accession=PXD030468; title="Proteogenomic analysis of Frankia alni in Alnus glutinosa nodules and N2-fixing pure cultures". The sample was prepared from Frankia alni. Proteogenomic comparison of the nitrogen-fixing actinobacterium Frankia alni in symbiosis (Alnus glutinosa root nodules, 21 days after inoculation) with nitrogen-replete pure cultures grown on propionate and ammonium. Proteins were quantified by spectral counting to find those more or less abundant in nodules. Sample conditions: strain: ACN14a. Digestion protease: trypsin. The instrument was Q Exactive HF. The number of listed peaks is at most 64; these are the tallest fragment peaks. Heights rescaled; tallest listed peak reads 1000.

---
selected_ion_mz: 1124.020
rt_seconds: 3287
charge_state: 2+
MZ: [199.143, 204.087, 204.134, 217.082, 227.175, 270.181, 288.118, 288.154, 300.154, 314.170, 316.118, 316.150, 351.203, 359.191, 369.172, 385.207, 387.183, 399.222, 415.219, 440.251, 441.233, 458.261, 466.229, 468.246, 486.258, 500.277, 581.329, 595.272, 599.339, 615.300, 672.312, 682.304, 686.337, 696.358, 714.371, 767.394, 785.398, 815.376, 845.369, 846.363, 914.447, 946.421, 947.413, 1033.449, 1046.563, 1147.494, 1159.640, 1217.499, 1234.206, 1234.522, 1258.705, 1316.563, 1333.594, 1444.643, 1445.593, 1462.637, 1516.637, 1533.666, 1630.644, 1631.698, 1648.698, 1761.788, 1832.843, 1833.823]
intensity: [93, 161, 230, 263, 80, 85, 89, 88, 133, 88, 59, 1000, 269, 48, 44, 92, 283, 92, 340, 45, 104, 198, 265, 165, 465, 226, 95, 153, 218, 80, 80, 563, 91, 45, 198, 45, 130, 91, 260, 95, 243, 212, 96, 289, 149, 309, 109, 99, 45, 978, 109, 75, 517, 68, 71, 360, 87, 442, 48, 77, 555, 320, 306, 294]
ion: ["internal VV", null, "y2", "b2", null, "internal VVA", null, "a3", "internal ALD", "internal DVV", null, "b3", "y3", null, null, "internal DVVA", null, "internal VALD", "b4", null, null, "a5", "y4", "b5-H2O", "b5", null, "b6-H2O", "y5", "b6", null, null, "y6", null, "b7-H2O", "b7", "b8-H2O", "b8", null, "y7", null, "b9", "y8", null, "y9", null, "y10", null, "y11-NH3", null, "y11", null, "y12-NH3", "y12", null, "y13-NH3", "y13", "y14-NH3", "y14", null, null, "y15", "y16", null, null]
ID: TDVVALDAEVSNSTYSEDFGK
Match probability: 0.99
Close rivals: nothing close
Modified residues: none; Chemical formula: C96H147N23O39; Intensity explained: 78%; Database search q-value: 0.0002; From protein: Transketolase (TK) (tktB, Q0RP63); Position in protein: 292-312; Precursor neutral mass: 2246.025 Da; Order not fixed by the main ion series: T1-D2, G20-K21